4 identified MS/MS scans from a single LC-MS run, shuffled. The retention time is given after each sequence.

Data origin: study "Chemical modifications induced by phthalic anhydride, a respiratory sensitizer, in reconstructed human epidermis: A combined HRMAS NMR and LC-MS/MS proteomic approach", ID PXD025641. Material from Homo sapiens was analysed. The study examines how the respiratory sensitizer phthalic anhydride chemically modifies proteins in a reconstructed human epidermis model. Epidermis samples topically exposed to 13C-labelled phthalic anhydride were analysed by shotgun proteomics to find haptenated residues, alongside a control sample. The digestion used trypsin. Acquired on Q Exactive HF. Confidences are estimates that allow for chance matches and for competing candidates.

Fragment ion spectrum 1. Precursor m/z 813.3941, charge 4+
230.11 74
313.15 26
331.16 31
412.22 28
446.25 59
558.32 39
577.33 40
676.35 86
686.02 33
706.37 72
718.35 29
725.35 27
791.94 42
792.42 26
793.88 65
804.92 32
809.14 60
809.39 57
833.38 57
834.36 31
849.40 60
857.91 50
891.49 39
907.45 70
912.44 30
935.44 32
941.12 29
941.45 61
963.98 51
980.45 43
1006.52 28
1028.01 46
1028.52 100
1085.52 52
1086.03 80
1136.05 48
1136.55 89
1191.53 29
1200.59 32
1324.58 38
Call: KTQTVC(cam)N(deam)FTDGALVQHQEWDGKESTITR (confidence 0.95)
Annotation: 230.11 (int(TQ)); 313.15 (int(TQT-H2O)); 331.16 (int(TQT)); 446.25 (y8++); 558.32 (b5); 577.33 (y5); 706.37 (y6); 718.35 (b6); 725.35 (y12++); 793.88 (y13++); 833.38 (b7); 849.40 (y14-NH3++); 857.91 (y14++); 891.49 (y8); 907.45 (y15++); 963.98 (y16++); 980.45 (b8); 1006.52 (y9); 1028.01 (y18++); 1028.52 (y18++ isotope); 1085.52 (y19++); 1086.03 (y19++ isotope); 1136.05 (y20++); 1136.55 (y20++ isotope); 1200.59 (y21-H2O++); 1324.58 (b12)
Elution time: 91.5 minutes

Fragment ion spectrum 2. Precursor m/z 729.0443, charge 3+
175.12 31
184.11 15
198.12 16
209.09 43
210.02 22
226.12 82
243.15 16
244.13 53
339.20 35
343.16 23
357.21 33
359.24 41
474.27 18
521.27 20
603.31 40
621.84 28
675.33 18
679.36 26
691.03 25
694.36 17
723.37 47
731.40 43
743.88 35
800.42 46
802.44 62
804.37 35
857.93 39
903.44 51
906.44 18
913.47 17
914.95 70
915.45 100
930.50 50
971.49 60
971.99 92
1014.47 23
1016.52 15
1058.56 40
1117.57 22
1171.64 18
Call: N(deam)KLNDLEDALQQAKEDLAR (confidence 0.90); or NKLN(deam)DLEDALQQAKEDLAR (confidence 0.05)
These differ only in where the modification sits.
Annotation (top candidate): 175.12 (y1); 226.12 (b2-H2O); 244.13 (b2); 339.20 (b3-H2O); 343.16 (int(LND)); 357.21 (b3); 359.24 (y3); 474.27 (y4); 521.27 (y9-NH3++); 603.31 (y5); 621.84 (y11++); 679.36 (y12++); 723.37 (parent-NH3+++); 731.40 (y6); 743.88 (y13++); 800.42 (y14++); 802.44 (y7); 857.93 (y15++); 906.44 (y16-NH3++); 913.47 (y8-NH3); 914.95 (y16++); 915.45 (y16++ isotope); 930.50 (y8); 971.49 (y17++); 971.99 (y17++ isotope); 1014.47 (b9); 1058.56 (y9); 1171.64 (y10)
Elution time: 132.1 minutes

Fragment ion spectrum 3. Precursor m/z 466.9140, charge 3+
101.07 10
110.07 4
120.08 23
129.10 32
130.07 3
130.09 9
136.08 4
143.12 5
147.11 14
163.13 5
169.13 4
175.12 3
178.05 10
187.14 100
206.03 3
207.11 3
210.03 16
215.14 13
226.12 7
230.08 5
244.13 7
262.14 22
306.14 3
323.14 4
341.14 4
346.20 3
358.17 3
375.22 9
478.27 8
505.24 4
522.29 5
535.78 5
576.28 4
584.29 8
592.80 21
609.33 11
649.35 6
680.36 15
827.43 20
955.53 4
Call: TLNN(deam)KFASFIDK (confidence 0.90); or TLN(deam)NKFASFIDK (confidence 0.05)
These differ only in where the modification sits.
Annotation (top candidate): 120.08 (imm. F); 129.10 (y1-H2O); 130.09 (y1-NH3); 147.11 (y1); 187.14 (a2); 215.14 (b2); 230.08 (int(NN(deam))); 244.13 (y2-H2O); 262.14 (y2); 306.14 (int(FAS)); 358.17 (int(NN(deam)K)); 375.22 (y3); 478.27 (y8++); 505.24 (int(NN(deam)KF)); 522.29 (y4); 535.78 (y9++); 584.29 (y10-NH3++); 592.80 (y10++); 609.33 (y5); 649.35 (y11++); 680.36 (y6); 827.43 (y7); 955.53 (y8)
Elution time: 95.0 minutes

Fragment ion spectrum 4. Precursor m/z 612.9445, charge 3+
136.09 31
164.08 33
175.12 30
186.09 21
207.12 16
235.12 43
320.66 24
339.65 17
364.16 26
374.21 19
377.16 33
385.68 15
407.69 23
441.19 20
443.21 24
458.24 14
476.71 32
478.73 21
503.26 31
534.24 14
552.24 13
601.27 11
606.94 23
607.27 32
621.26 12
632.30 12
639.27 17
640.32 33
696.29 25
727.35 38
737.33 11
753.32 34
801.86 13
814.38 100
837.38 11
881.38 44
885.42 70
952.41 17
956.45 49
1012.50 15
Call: (+26)-HAETSSGGQAASSHEQAR (confidence 0.90)
Annotation: 136.09 (a1); 164.08 (b1); 175.12 (y1); 186.09 (int(GQ)); 207.12 (a2); 235.12 (b2); 320.66 (y5++); 339.65 (b7-H2O++); 364.16 (b3); 374.21 (y3); 377.16 (b8++); 407.69 (y7++); 441.19 (b9++); 443.21 (y8++); 476.71 (b10++); 478.73 (y9++); 503.26 (y4); 552.24 (b5); 606.94 (parent-H2O+++); 607.27 (parent-NH3+++); 621.26 (b6-H2O); 639.27 (b6); 640.32 (y5); 696.29 (b7); 727.35 (y6); 737.33 (y15++); 753.32 (b8); 801.86 (y16++); 814.38 (y7); 837.38 (y17++); 881.38 (b9); 885.42 (y8); 952.41 (b10); 956.45 (y9)
Elution time: 22.0 minutes